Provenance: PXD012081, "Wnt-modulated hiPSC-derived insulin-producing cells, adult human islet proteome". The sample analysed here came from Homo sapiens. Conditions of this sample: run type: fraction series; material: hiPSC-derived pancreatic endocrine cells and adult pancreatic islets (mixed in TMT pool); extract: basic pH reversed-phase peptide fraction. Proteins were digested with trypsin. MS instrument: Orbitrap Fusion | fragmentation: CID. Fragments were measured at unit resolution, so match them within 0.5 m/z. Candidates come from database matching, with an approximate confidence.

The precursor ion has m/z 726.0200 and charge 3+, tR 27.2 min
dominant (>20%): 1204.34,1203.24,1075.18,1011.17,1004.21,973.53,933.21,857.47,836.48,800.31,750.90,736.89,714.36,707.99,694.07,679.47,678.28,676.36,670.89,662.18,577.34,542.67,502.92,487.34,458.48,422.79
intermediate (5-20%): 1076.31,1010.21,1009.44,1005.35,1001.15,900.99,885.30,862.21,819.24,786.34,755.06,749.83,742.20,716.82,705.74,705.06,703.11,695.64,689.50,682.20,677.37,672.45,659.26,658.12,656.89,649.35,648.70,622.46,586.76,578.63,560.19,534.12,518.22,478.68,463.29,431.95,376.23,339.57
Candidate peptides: {"(+229.16)-C(+57.02)QC(+57.02)PSAAAQHC(+57.02)VNSK(+229.16)": "very strong"}
PTMs: a TMT 6/10/11-plex tag on the N-terminus, carbamidomethylation on C1, carbamidomethylation on C3, carbamidomethylation on C11 and a TMT 6/10/11-plex tag on K15; Chemical formula: C82[13C]8H148N26[15N]2O28S3; Precursor error: -0.3 ppm; Bonds covered: 11 of 14; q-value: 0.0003; Protein match: Integrin beta-8 (ITGB8, P26012); Residues: 583-597; Organism: Homo sapiens; Neutral mass: 2175.038 Da
Peaks accounted for: 376.23 -> y1, 463.29 -> y2, 577.34 -> y3, 676.36 -> y4, 836.48 -> y5, 973.53 -> y6, 487.34 -> y6++, 586.76 -> y8++, 622.46 -> y9++, 749.83 -> y12++, 518.22 -> b2, 678.28 -> b3, 862.21 -> b5, 933.21 -> b6, 502.92 -> b7++, 670.89 -> b10++, 750.90 -> b11++, 800.31 -> b12++, 857.47 -> b13++, 900.99 -> b14++, 560.19 -> y3-NH3, 677.37 -> y4 iso1